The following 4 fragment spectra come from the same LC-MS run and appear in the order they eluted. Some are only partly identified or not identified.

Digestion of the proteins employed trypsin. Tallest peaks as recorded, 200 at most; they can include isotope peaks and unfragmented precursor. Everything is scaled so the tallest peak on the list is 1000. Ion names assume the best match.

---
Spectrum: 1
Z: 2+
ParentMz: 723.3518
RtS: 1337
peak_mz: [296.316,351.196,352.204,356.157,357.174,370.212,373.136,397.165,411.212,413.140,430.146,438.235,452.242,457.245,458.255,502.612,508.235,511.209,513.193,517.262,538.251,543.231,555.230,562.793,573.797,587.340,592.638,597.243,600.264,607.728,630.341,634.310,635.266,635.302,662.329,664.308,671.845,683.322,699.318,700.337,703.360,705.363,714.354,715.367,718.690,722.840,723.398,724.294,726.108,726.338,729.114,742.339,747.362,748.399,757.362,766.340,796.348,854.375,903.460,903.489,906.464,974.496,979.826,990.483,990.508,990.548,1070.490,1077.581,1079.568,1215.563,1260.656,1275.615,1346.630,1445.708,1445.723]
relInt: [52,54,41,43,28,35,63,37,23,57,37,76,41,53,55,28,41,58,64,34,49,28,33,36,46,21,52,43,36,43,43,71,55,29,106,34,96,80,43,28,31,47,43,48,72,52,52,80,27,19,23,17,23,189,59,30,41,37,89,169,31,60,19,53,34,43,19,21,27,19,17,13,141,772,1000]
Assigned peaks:
- 1445.708: parent
- 903.489: y9
- 1346.630: y14
- 634.310: y6
- 974.496: y10
- 699.318: b8
- 714.354: parent-H2O++
- 452.242: y9++
- 600.264: b7
- 357.174: b4
- 543.231: b6
- 1275.615: y13
Interpretation: VAGEDAGVLTEEGAK - 60%

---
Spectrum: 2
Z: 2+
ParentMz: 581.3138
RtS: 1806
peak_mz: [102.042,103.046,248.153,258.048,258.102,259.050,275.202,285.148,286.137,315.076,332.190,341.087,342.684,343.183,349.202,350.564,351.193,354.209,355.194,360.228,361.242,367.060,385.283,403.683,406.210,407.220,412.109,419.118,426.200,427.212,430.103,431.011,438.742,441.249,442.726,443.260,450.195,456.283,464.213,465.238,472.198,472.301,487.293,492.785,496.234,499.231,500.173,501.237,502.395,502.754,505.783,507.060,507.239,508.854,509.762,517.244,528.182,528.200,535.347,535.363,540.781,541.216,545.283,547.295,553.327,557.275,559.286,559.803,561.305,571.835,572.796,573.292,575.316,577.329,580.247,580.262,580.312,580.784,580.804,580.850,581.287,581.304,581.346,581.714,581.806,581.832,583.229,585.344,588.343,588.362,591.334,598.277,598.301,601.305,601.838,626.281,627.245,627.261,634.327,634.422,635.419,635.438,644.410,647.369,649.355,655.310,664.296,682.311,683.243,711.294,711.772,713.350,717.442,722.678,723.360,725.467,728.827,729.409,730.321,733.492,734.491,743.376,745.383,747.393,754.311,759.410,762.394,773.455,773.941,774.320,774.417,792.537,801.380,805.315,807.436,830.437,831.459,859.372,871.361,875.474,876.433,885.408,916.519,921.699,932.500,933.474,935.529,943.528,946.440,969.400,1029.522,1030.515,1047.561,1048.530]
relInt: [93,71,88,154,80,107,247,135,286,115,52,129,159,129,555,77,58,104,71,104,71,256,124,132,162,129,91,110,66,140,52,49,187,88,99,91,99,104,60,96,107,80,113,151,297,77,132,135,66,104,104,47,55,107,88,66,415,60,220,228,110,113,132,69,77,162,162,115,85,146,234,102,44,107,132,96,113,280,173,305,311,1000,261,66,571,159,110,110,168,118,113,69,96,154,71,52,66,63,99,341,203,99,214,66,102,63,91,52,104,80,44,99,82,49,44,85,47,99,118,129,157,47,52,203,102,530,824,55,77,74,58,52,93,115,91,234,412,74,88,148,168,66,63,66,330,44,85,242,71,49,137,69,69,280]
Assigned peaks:
- 581.304: parent++ iso1
- 762.394: y7
- 581.806: parent++ iso2
- 349.202: y3
- 932.500: y9
- 496.234: b5-H2O
- 286.137: b3
- 580.804: parent++
- 875.474: y8
- 1029.522: y10-H2O
- 248.153: y2
- 647.369: y6
Interpretation: IDGLDANITTK as its M+1 isotope - 35%

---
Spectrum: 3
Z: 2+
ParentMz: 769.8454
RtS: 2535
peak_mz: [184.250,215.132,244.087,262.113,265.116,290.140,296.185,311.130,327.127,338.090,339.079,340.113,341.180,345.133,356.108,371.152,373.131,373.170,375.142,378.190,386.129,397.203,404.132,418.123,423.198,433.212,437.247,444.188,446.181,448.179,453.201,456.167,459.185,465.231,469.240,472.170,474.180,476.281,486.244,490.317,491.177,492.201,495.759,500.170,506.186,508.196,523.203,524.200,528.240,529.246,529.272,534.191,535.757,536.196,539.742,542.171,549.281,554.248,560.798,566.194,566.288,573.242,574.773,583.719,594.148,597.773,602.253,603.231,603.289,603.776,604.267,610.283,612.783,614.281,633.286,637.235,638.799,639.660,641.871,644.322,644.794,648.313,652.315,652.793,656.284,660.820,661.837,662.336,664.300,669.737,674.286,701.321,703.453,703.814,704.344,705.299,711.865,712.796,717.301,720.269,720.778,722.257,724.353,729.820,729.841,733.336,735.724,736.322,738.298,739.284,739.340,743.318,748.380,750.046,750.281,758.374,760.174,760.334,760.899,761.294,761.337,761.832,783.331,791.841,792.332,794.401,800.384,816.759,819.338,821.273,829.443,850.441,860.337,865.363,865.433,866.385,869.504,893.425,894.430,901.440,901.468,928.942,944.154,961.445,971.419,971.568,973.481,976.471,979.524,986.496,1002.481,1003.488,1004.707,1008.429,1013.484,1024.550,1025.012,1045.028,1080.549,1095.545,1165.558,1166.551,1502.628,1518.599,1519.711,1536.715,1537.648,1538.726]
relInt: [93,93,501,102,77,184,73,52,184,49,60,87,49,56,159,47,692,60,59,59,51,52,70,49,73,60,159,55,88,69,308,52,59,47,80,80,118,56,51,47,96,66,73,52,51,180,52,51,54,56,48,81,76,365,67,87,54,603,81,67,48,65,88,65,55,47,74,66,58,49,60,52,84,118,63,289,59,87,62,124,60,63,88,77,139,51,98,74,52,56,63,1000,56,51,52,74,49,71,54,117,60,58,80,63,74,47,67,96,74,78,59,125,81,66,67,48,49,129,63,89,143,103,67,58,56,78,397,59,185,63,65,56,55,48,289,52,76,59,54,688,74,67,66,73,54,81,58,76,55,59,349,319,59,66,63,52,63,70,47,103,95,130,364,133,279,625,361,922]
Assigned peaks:
- 701.321: y5
- 373.131: b3
- 901.440: y7
- 554.248: y4
- 244.087: b2
- 800.384: y6
- 536.196: b4
- 1002.481: y8
- 1003.488: y8 iso1
- 453.201: y3
- 637.235: b5
- 819.338: b7-H2O
- 290.140: y2
- 508.196: a4
- 356.108: b3-NH3
- 1166.551: y9 iso1
- 760.334: parent-H2O++
- 720.269: b6-H2O
- 1165.558: y9
- 574.773: y9-NH3++
- 738.298: b6
- 638.799: y10-H2O++
- 345.133: a3
- 523.203: int EEYT
- 703.814: y11-NH3++
- 465.231: int YTTV
Interpretation: NEEYTTVFTYDR as its M+1 isotope - 99%
Share of listed intensity explained: 37%

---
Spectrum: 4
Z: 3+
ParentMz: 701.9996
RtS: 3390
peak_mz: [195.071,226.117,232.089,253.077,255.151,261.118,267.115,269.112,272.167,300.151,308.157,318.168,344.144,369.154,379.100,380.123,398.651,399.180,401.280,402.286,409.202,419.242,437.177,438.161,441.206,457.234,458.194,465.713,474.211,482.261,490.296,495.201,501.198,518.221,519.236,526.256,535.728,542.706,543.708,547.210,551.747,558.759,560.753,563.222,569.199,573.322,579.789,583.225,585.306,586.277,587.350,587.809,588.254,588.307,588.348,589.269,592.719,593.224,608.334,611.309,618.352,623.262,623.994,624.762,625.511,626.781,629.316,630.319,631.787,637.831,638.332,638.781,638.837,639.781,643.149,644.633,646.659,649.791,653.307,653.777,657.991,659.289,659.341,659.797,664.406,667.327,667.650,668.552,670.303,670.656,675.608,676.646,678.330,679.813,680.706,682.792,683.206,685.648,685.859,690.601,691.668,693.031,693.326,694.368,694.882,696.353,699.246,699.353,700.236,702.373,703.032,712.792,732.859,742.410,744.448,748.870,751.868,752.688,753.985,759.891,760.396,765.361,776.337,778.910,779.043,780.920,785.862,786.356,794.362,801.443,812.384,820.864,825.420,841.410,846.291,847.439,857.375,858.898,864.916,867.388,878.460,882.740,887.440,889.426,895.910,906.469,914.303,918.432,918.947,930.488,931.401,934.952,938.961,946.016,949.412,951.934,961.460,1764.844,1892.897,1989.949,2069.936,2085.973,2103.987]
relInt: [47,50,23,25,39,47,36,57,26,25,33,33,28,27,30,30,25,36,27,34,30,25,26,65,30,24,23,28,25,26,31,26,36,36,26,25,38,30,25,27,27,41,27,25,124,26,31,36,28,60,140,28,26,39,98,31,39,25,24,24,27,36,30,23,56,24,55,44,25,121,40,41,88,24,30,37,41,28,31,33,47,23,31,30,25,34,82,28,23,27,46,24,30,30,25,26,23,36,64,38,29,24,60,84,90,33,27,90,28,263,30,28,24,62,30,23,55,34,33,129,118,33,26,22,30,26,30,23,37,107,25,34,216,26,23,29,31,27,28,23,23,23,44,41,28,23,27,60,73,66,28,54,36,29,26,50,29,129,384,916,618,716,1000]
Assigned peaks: -
Interpretation: unassigned